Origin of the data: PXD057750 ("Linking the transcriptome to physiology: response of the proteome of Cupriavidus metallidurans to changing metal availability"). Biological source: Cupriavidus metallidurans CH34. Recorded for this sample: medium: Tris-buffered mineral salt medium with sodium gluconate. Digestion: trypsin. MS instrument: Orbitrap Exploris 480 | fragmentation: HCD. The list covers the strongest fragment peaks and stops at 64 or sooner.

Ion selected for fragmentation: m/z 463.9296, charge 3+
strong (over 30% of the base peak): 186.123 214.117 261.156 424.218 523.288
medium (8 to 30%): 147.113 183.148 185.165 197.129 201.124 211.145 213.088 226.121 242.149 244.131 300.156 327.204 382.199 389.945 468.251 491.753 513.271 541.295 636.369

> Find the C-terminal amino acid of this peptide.
Lysine [K].

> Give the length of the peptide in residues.
Peptide length = 12 residues.

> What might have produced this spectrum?
NVIGELQLVYNK - 99%

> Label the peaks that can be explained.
[(147.113, "y1"), (186.123, "a2"), (214.117, "b2"), (242.149, "internal-LQ"), (244.131, "y2-NH3"), (261.156, "y2"), (300.156, "internal-IGE"), (327.204, "b3"), (424.218, "y3"), (513.271, "b5"), (523.288, "y4"), (636.369, "y5")]

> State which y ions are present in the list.
y1, y2, y3, y4 and y5.

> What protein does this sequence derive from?
ATP synthase gamma chain (atpG, Q1LHK9), residues 260 to 271.

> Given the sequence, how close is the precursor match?
The m/z calculates to 463.9294, so the error is +0.4 ppm.